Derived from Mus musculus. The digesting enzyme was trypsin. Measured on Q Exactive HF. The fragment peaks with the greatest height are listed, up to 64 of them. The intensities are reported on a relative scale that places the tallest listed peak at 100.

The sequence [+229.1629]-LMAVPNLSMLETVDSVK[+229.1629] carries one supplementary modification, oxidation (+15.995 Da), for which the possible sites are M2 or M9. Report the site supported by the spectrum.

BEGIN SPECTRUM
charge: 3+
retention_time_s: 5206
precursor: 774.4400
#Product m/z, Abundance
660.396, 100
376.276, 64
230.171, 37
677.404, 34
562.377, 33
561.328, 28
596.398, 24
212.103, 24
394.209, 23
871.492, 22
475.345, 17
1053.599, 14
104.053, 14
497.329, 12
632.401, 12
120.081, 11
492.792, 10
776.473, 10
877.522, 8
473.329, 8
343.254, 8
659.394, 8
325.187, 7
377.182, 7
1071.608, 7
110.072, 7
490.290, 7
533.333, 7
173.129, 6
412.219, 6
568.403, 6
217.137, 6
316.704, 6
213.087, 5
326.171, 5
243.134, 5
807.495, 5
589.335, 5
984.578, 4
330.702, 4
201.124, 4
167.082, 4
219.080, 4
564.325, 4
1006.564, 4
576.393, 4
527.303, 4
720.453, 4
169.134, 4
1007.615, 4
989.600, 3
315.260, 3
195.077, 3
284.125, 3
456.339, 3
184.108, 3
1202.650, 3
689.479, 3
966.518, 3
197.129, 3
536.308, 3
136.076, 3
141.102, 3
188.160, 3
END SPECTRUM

Judged by b3 at 561.328, b4 at 660.396 and b6 at 871.492, the fit is to M2 and not to M9. The modification is located at M2, i.e. [+229.1629]-LM[+15.9949]AVPNLSMLETVDSVK[+229.1629].

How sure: confident
Interpreted peaks:
  376.276 y1
  475.345 y2
  562.377 y3
  677.404 y4
  776.473 y5
  877.522 y6
  1006.564 y7
  343.254 b1
  490.290 b2
  561.328 b3
  660.396 b4
  871.492 b6
  984.578 b7
  1071.608 b8
  1202.650 b9
  659.394 y4-H2O
  497.329 b3-CH4SO
  596.398 b4-CH4SO
  807.495 b6-CH4SO
  1007.615 b8-CH4SO
  1053.599 b8-H2O
  315.260 a1
  533.333 a3
  632.401 a4
  169.134 VP-CO internal
  173.129 LS-CO internal
  184.108 PN-CO internal
  197.129 VP internal
  201.124 LS internal
  212.103 PN internal
  219.080 M[+15.9949]A internal
  243.134 LE internal
  325.187 PNL internal
  412.219 PNLS internal
  104.053 M immonium
  230.171 tag ion